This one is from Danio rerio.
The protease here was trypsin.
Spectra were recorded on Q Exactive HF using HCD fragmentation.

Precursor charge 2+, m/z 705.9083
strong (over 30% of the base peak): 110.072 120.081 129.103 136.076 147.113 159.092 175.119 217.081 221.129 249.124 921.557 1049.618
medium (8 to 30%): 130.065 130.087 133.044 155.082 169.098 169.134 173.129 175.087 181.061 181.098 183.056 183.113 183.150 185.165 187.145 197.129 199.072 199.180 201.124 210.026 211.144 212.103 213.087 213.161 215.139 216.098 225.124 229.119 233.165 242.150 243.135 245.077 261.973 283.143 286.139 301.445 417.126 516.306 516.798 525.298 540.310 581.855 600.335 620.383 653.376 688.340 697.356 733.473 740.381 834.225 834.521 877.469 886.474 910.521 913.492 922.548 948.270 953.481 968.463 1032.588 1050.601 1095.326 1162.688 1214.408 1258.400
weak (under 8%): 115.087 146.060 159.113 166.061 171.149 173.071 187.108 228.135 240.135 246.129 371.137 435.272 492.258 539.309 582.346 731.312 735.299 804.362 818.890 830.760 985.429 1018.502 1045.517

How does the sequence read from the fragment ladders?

The precursor has m/z 705.9083 and charge 2+, which gives a neutral mass of 1409.802 Da.

Series: y; read from: C-terminus; start: water plus a proton (19.018):
y1 175.119: +156.101 = R
y3 435.272: +260.153 = a gap, perhaps F + L/I
y4 620.383: +185.111 = K(+57.02)
y5 733.473: +113.090 = L/I
y6 834.521: +101.048 = T
y7 921.557: +87.036 = S
y8 1049.618: +128.061 = Q
y9 1162.688: +113.070 = L/I
What remains between the final y ion and the whole peptide (MH+)? 248.12 = a gap, perhaps F + T

These singly charged ions give only part of the sequence: [248.12]LQSTLK(+57.02)[260.153]R. Read L as L or I.

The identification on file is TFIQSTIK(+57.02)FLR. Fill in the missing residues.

248.12 = TF (calculated 248.116)
260.153 = FL (calculated 260.152)
The whole peptide comes to 1409.803 Da, against 1409.802 measured.

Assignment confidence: 90%
Fragment matches:
imm F: 120.081
y1: 175.119
a2: 221.129
b2: 249.124
y3: 435.272
y8-H2O 2+: 516.306
y8-NH3 2+: 516.798
y9 2+: 581.855
y4: 620.383
y5: 733.473
y6: 834.521
y7: 921.557
y8-NH3: 1032.588
y8: 1049.618
y9: 1162.688